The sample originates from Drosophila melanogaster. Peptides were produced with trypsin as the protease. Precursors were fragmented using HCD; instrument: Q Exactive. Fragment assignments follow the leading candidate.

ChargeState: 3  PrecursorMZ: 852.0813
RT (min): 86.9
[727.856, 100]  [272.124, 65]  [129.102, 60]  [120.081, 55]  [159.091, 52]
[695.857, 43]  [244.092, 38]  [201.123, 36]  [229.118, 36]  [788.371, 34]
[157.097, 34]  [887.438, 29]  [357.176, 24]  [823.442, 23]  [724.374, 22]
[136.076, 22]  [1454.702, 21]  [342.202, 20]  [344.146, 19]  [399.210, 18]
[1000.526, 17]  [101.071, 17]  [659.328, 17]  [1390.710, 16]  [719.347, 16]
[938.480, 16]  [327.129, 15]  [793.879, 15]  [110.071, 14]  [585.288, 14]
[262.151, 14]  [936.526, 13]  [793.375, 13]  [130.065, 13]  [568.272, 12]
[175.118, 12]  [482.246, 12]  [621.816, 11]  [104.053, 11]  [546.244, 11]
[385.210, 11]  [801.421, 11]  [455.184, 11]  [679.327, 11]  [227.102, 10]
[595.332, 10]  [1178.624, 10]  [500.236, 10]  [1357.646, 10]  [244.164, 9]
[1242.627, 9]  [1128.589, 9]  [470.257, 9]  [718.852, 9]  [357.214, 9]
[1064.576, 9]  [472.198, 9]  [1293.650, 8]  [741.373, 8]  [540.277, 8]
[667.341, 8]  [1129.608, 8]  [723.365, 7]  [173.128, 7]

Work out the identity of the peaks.
175.118: y1 +R, 262.151: y2 +S, 399.210: y3 +H, 546.244: y4 +M[+15.9949], 659.328: y5 +L, 788.371: y6 +E, 887.438: y7 +V, 1000.526: y8 +L, 1128.589: y9 +Q, 1242.627: y10 +N, 621.816: y10++, 1357.646: y11 +N[+0.9840], 679.327: y11++, 1454.702: y12 +P, 727.856: y12++, 793.375: y13++ +M, 157.097: b2 +GV, 272.124: b3 +D, 385.210: b4 +L, 500.236: b5 +D, 741.373: b7 +QL, 482.246: y4-CH4SO, 595.332: y5-CH4SO, 724.374: y6-CH4SO, 823.442: y7-CH4SO, 936.526: y8-CH4SO, 1064.576: y9-CH4SO, 1178.624: y10-CH4SO, 1293.650: y11-CH4SO, 1390.710: y12-CH4SO, 695.857: y12-CH4SO++, 718.852: y12-H2O++, 719.347: y12-NH3++, 723.365: b7-H2O, 129.102: a2, 357.214: a4, 201.123: internal-DL-CO, 229.118: internal-DL, 244.092: internal-DQ, 327.129: internal-PN[+0.9840]N, 342.202: internal-LLD, 344.146: internal-DLD, 357.176: internal-LDQ, 455.184: internal-PN[+0.9840]NQ, 470.257: internal-LDQL, 568.272: internal-PN[+0.9840]NQL, 667.341: internal-PN[+0.9840]NQLV, 101.071: imm(Q), 104.053: imm(M), 110.071: imm(H), 793.879: y13++ M+1

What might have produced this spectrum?
GVDLDQLLDMPN[+0.9840]NQLVELM[+15.9949]HSR
Chance of being right: 0.98

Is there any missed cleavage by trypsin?
None were missed.

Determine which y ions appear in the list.
y1, y2, y3, y4, y5, y6, y7, y8, y9, y10, y11, y12 and y13.

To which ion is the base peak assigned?
m/z 727.856 represents y12++, namely the last 12 residues (PNNQLVELMHSR), charge 2+.

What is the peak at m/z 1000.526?
Peak at m/z 1000.526, assigned y8: the last 8 residues (LVELMHSR), charge 1+.